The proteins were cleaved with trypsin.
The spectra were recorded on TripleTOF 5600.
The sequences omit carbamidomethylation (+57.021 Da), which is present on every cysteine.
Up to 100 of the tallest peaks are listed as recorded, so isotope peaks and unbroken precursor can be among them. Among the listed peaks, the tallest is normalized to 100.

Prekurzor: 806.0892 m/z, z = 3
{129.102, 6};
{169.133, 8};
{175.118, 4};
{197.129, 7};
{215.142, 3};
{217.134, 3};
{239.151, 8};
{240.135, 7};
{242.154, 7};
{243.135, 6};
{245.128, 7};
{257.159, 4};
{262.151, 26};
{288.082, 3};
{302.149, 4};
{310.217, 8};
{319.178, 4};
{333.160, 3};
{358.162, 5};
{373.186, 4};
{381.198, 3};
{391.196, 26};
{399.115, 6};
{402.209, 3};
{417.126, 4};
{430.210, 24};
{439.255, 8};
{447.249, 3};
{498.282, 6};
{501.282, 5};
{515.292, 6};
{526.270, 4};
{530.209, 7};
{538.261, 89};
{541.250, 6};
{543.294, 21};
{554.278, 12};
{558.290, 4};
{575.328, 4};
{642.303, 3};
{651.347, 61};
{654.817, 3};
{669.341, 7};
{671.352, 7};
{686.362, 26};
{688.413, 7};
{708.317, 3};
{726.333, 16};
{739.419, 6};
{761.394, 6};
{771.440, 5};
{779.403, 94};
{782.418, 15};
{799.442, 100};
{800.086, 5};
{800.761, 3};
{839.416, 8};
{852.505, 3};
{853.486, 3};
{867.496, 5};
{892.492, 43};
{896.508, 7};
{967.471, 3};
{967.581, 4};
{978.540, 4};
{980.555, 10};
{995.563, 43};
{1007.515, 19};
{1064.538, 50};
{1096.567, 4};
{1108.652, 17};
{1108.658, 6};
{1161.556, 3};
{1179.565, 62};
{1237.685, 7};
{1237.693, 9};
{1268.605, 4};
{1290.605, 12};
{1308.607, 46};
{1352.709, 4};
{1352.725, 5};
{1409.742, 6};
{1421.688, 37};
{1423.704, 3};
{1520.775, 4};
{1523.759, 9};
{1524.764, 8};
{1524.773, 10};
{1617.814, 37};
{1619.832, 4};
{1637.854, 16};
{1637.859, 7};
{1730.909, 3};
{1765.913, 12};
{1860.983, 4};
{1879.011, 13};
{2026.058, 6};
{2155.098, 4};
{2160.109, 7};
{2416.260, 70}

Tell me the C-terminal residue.
R, arginine.

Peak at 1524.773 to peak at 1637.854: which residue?
Gap of 113.081 observed, consistent with residue mass 113.084 for leucine or isoleucine (L/I).

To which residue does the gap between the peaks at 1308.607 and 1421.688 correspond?
The interval measures 113.081 and matches leucine or isoleucine (L/I), residue mass 113.084.

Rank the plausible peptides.
KQPFGQIPVLEDGDIQIFESR
Estimated probability: 99%
Next best: none found

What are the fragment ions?
169.133,internal PV-CO
175.118,y(1)+
197.129,internal PV
239.151,b(2)-H2O+
240.135,b(2)-NH3+
243.135,internal LE
245.128,y(2)-NH3+
257.159,b(2)+
262.151,y(2)+
288.082,internal DGD
302.149,internal PFG
358.162,internal LED
373.186,y(3)-H2O+
381.198,y(6)-H2O++
391.196,y(3)+
417.126,internal EDGD
430.210,internal QPFG
439.255,internal PVLE
498.282,b(9)++
501.282,b(4)+
538.261,y(4)+
543.294,internal PFGQI
554.278,internal PVLED
651.347,y(5)+
654.817,y(11)++
669.341,b(6)-NH3+
686.362,b(6)+
761.394,y(6)-H2O+
779.403,y(6)+
782.418,b(7)-NH3+
799.442,b(7)+
800.086,prec-H2O+++
892.492,y(7)+
896.508,b(8)+
978.540,b(9)-NH3+
995.563,b(9)+
1007.515,y(8)+
1064.538,y(9)+
1108.652,b(10)+
1161.556,y(10)-H2O+
1179.565,y(10)+
1237.693,b(11)+
1290.605,y(11)-H2O+
1308.607,y(11)+
1352.725,b(12)+
1409.742,b(13)+
1421.688,y(12)+
1520.775,y(13)+
1524.773,b(14)+
1617.814,y(14)+
1619.832,b(15)-H2O+
1637.854,b(15)+
1730.909,y(15)+
1765.913,b(16)+
1860.983,b(17)-H2O+
1879.011,b(17)+
2026.058,b(18)+
2155.098,b(19)+
2160.109,y(19)+
2416.260,prec+